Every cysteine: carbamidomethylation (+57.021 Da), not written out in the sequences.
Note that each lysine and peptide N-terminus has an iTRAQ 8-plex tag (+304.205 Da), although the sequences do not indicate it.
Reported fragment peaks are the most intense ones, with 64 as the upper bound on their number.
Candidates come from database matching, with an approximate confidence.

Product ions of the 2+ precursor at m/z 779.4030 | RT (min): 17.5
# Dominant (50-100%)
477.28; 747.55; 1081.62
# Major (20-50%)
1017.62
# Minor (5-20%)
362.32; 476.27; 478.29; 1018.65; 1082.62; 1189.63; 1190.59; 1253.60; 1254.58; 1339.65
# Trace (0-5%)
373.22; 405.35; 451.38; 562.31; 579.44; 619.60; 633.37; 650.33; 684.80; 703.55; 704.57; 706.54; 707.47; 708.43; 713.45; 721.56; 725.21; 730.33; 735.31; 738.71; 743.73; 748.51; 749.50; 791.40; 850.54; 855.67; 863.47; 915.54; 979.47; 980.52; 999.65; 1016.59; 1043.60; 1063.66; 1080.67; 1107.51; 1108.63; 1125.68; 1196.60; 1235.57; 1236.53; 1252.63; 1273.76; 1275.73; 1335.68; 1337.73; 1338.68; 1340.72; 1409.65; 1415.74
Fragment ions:
y1 +K: 451.38
y2 +Q: 579.44
y3 +E: 708.43
y6 +PEM(ox): 1081.62
b1 +G: 362.32
b2 +D: 477.28
b4 +PE: 703.55
b5 +M(ox): 850.54
b6 +E: 979.47
b7 +Q: 1107.51
y2-NH3: 562.31
y6-H2O: 1063.66
b2+i: 478.29
b6+i: 980.52
y6+i: 1082.62
b7+i: 1108.63
Possible identities:
1. GDPEM(ox)EQK (confidence 0.99)
Precursor mass error: -3.3 ppm
Bonds covered: 6 of 7
Protein match: Phosphoribosylformylglycinamidine synthase (Pfas, D4AB17)
Residues: 487-494
Neutral mass: 1556.791 Da
Residues whose order the peaks leave open: P3-E4

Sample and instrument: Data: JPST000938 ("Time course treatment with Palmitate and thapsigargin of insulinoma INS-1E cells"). This one is from Rattus rattus. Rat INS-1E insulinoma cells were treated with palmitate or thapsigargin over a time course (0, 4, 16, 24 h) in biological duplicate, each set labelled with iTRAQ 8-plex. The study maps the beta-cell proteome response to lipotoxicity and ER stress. The sample: material: INS-1E insulinoma cells; strain: INS-1E. Proteolysis was carried out with trypsin. The measurements used LTQ Orbitrap Velos as the mass spectrometer and CID for fragmentation. The fragment scans are low resolution (about ±0.5 m/z).